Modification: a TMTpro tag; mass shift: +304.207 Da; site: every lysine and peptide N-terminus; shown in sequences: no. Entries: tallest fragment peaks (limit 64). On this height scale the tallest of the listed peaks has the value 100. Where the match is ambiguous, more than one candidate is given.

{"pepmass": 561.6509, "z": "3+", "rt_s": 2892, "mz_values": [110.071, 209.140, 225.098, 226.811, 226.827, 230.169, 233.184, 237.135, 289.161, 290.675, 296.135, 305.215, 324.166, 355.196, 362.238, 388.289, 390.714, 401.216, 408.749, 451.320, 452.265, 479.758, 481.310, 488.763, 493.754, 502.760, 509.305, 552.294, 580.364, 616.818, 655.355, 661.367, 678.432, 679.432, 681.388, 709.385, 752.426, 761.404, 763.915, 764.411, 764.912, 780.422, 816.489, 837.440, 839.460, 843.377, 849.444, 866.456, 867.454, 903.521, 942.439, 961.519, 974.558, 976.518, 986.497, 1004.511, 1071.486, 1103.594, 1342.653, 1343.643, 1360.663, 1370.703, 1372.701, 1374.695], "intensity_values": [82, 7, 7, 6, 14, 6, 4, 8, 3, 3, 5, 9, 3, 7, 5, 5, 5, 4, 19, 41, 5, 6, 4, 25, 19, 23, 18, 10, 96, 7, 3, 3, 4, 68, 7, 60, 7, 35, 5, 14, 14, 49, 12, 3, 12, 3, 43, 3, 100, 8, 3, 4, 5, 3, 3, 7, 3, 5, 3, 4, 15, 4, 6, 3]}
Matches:
- GFAEASHVEK, probability 99%
Mods: only the fixed ones | Formula: C63[13C]14H121N15[15N]4O22 | Calculated monoisotopic mass: 1681.9285 Da | Share of listed intensity explained: 77% | Backbone bonds with an ion: 8 of 9 | Neutral mass: 1681.931 Da | Residues the ladder does not order: A3-E4
Assigned peaks:
m/z 110.07: Imm-H
m/z 209.14: int(HV-CO)
m/z 225.10: int(SH)
m/z 237.14: int(HV)
m/z 296.14: int(ASH)
m/z 305.22: tag ion
m/z 324.17: int(SHV)
m/z 362.24: b1+
m/z 408.75: y4++
m/z 451.32: y1+
m/z 452.27: y5++
m/z 481.31: a2+
m/z 493.75: b7-H2O++
m/z 502.76: b7++
m/z 509.31: b2+
m/z 552.29: b8++
m/z 580.36: y2+
m/z 616.82: b9++
m/z 679.43: y3+
m/z 681.39: a4+
m/z 709.39: b4+
m/z 752.43: a5+
m/z 780.42: b5+
m/z 816.49: y4+
m/z 839.46: a6+
m/z 849.44: b6-H2O+
m/z 867.45: b6+
m/z 903.52: y5+
m/z 974.56: y6+
m/z 976.52: a7+
m/z 986.50: b7-H2O+
m/z 1004.51: b7+

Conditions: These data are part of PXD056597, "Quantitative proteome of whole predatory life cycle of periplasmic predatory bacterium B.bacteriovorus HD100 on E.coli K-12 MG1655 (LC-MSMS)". The sample material stems from Bdellovibrio bacteriovorus HD100. Experimental condition: strain: HD100 and K-12 MG1655; material: cell pellet; genotype: wild type; medium: Ca/HEPES buffer. The digesting enzyme was trypsin. These spectra were measured on Orbitrap Fusion Lumos.